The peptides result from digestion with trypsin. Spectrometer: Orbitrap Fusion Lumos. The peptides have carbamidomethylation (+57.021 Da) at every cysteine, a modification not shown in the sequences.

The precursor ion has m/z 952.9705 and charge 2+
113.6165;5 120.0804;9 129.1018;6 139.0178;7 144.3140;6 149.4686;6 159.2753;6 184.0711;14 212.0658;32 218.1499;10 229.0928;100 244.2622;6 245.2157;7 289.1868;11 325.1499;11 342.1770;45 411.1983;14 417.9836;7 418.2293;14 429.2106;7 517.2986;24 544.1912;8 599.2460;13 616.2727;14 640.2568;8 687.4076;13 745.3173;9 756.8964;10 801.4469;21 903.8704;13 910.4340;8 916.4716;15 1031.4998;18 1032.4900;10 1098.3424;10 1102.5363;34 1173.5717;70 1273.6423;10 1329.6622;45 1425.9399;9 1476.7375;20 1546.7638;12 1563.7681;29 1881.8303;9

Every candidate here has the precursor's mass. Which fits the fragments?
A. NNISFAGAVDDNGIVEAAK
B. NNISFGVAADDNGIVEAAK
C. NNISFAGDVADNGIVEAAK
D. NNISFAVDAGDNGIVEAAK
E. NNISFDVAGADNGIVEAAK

Option: B; peptide: NNISFGVAADDNGIVEAAK.

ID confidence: 99%
Assignments: y2 +AK at 218.15 | y3 +A at 289.19 | y4 +E at 418.23 | y5 +V at 517.30 | y7 +GI at 687.41 | y8 +N at 801.45 | y9 +D at 916.47 | y10 +D at 1031.50 | y11 +A at 1102.54 | y12 +A at 1173.57 | y14 +GV at 1329.66 | y15 +F at 1476.74 | y16 +S at 1563.77 | b2 +NN at 229.09 | b3 +I at 342.18 | b4 +S at 429.21 | y1-H2O at 129.10 | b2-NH3 at 212.07 | b3-NH3 at 325.15 | b4-H2O at 411.20 | b6-NH3 at 616.27 | immonium F at 120.08